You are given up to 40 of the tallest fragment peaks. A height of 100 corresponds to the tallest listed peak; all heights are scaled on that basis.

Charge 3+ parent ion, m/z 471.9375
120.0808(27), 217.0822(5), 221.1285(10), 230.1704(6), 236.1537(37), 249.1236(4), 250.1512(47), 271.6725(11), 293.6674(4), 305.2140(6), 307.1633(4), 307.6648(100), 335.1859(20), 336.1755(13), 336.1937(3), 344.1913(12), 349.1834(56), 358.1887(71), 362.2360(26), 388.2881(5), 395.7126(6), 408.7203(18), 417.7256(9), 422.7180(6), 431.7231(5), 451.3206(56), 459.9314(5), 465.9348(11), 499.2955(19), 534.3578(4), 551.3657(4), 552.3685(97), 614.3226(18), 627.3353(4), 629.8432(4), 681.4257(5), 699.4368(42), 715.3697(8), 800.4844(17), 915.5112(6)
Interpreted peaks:
b3^2+ 307.6648
y2 552.3685
b4^2+ 358.1887
y1 451.3206
b4-H2O^2+ 349.1834
b2^2+ 250.1512
y3 699.4368
F immonium 120.0808
b1 362.2360
b2 499.2955
b3 614.3226
y4 800.4844
p-H2O^3+ 465.9348
int TF-CO 221.1285
b4 715.3697
whole tag 305.2140
y5 915.5112
b5-H2O^2+ 422.7180
int DT 217.0822
b5^2+ 431.7231
y3-H2O 681.4257
y2-H2O 534.3578
int TF 249.1236
Sequence: (tmtpro)-GHDTFTK(tmtpro)
Reliability: 0.99
Mods: a TMTpro tag on the N-terminus and a TMTpro tag on K7
Theoretical neutral mass: 1412.7909 Da
Mass error: -0.2 ppm
Bond coverage: 6 of 6
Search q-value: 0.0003
Neutral mass: 1412.791 Da
Specificity: one end was not made by the enzyme
Order taken from the database: none

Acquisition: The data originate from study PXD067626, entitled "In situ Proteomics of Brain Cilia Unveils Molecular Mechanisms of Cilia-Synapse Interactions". The analysed material came from Mus musculus. The sample: extract: streptavidin-enriched biotinylated proteins; fraction: fraction 6. Proteins were subjected to digestion with trypsin. How were the ions fragmented? By HCD.